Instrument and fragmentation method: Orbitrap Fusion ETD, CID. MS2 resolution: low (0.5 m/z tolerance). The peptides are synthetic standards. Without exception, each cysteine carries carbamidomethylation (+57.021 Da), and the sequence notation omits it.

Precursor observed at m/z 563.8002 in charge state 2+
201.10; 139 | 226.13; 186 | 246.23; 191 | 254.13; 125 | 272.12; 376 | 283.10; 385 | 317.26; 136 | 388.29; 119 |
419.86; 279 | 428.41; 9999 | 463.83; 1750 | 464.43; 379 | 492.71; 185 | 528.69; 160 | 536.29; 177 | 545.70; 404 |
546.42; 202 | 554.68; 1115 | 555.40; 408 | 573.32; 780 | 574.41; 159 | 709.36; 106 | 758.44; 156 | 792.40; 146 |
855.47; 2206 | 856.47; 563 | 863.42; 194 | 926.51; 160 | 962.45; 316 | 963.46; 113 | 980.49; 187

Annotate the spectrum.
| m/z | ion |
|---|---|
| 201.10 | b2 |
| 246.23 | y2 |
| 254.13 | b3-18 |
| 272.12 | b3 |
| 317.26 | y3 |
| 388.29 | y4 |
| 428.41 | y9^2 |
| 463.83 | y10^2 |
| 536.29 | b6-18 |
| 554.68 | p-18^2 |
| 573.32 | y6 |
| 574.41 | y6 iso1 |
| 792.40 | b9-18 |
| 855.47 | y9 |
| 856.47 | y9 iso1 |
| 863.42 | b10-18 |
| 962.45 | b11-18 |

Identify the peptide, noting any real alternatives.
EAAPGQGQAAVK
How sure: high